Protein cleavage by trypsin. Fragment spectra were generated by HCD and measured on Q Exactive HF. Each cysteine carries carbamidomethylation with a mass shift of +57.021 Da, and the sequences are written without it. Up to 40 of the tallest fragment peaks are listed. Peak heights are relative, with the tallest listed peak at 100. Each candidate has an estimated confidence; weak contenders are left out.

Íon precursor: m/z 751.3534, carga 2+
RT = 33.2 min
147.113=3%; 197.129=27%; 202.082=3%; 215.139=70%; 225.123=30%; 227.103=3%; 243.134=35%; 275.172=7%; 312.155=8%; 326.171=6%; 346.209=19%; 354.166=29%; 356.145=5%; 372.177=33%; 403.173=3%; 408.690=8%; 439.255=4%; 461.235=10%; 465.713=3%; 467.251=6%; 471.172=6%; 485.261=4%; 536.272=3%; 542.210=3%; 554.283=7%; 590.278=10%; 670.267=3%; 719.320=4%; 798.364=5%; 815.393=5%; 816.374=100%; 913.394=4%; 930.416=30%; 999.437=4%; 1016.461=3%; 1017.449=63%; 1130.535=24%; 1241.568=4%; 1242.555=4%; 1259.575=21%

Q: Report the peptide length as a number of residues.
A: Its length is 14 residues.

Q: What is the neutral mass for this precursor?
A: A neutral mass of 1500.692 Da follows from (m/z − 1.00728) × 2.

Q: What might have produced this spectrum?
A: EIELSNPEEN[+0.9840]AGAK, probability 0.99

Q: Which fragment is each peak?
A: y1 (147.113); int. SN (202.082); a2 (215.139); b2-H2O (225.123); int. PE (227.103); b2 (243.134); y3 (275.172); y4 (346.209); b3-H2O (354.166); int. PEE (356.145); b3 (372.177); y8++ (408.690); y5 (461.235); y9++ (465.713); b4-H2O (467.251); int. PEEN[+0.9840] (471.172); b4 (485.261); int. PEEN[+0.9840]A (542.210); b5-H2O (554.283); y6 (590.278); y7 (719.320); y8-H2O (798.364); y8 (816.374); y9-NH3 (913.394); y9 (930.416); y10-H2O (999.437); y10 (1017.449); y11 (1130.535); y12-H2O (1241.568); y12-NH3 (1242.555); y12 (1259.575)